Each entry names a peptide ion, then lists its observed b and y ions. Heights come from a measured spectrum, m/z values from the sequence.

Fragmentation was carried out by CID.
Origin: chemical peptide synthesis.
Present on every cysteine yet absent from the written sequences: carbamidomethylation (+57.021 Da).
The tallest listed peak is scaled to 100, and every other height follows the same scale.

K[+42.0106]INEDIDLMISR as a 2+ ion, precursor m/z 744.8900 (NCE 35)
262.151 (15) [y2]; 284.197 (15) [b2]; 375.235 (26) [y3]; 398.240 (7) [b3]
506.276 (36) [y4]; 527.282 (10) [b4]; 603.295 (1) [y10 2+]; 614.318 (1) [b10 2+]
619.360 (17) [y5]; 642.309 (16) [b5]; 659.837 (3) [y11 2+]; 734.387 (33) [y6]
755.393 (6) [b6]; 847.471 (18) [y7]; 870.420 (12) [b7]; 962.498 (29) [y8]
983.504 (18) [b8]; 1091.540 (18) [y9]; 1114.545 (22) [b9]; 1205.583 (100) [y10]
1227.629 (22) [b10]; 1314.661 (3) [b11]; 1318.667 (4) [y11]

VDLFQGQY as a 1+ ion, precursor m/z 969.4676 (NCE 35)
310.140 (1) [y2]; 328.187 (7) [b3]; 367.161 (2) [y3]; 475.255 (6) [b4]
495.220 (17) [y4]; 603.314 (42) [b5]; 642.288 (19) [y5]; 660.335 (22) [b6]
788.394 (100) [b7]

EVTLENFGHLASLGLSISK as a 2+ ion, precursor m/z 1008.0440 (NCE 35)
330.166 (4) [b3]; 347.229 (6) [y3]; 434.261 (30) [y4]; 443.250 (4) [b4]
494.806 (1) [y10 2+]; 547.345 (7) [y5]; 563.335 (1) [y11 2+]; 570.788 (2) [b10 2+]
572.293 (5) [b5]; 591.846 (2) [y12 2+]; 604.366 (59) [y6]; 606.306 (3) [b11 2+]
649.822 (2) [b12 2+]; 665.380 (2) [y13 2+]; 686.336 (6) [b6]; 706.364 (2) [b13 2+]
717.451 (35) [y7]; 722.401 (19) [y14 2+]; 734.875 (3) [b14 2+]; 786.923 (15) [y15 2+]
791.417 (3) [b15 2+]; 804.483 (71) [y8]; 833.404 (10) [b7]; 834.933 (11) [b16 2+]
843.465 (26) [y16 2+]; 875.520 (87) [y9]; 890.425 (4) [b8]; 891.475 (6) [b17 2+]
893.989 (87) [y17 2+]; 934.991 (6) [b18 2+]; 943.523 (15) [y18 2+]; 988.604 (57) [y10]
1027.484 (26) [b9]; 1125.663 (45) [y11]; 1140.568 (49) [b10]; 1182.684 (100) [y12]
1211.605 (61) [b11]; 1298.638 (15) [b12]; 1329.753 (46) [y13]; 1411.722 (25) [b13]
1443.795 (55) [y14]; 1468.743 (10) [b14]; 1572.838 (25) [y15]; 1581.827 (32) [b15]
1668.859 (9) [b16]; 1685.922 (4) [y16]; 1781.943 (11) [b17]; 1786.970 (2) [y17]
1868.975 (4) [b18]

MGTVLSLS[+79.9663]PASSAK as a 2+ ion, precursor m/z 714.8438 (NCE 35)
290.117 (8) [b3]; 305.182 (9) [y3]; 389.185 (11) [b4]; 392.214 (9) [y4]
420.697 (1) [y8 2+]; 463.251 (5) [y5]; 464.213 (2) [y9 2+]; 502.269 (22) [b5]
520.755 (5) [y10 2+]; 560.304 (52) [y6]; 570.289 (6) [y11 2+]; 589.301 (9) [b6]
620.813 (35) [y12 2+]; 649.324 (5) [y13 2+]; 702.385 (10) [b7]; 727.302 (46) [y7]
840.386 (28) [y8]; 927.418 (100) [y9]; 1037.474 (4) [b10]; 1040.502 (51) [y10]
1124.506 (2) [b11]; 1139.571 (5) [y11]; 1282.575 (1) [b13]; 1297.640 (1) [y13]

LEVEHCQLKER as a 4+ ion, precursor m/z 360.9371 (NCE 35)
243.134 (9) [b2]; 304.656 (1) [b5 2+]; 324.168 (9) [y7 3+]; 400.205 (100) [y9 3+]
417.219 (10) [y6 2+]; 432.257 (1) [y3]; 443.219 (67) [y10 3+]; 485.748 (11) [y7 2+]
550.269 (6) [y8 2+]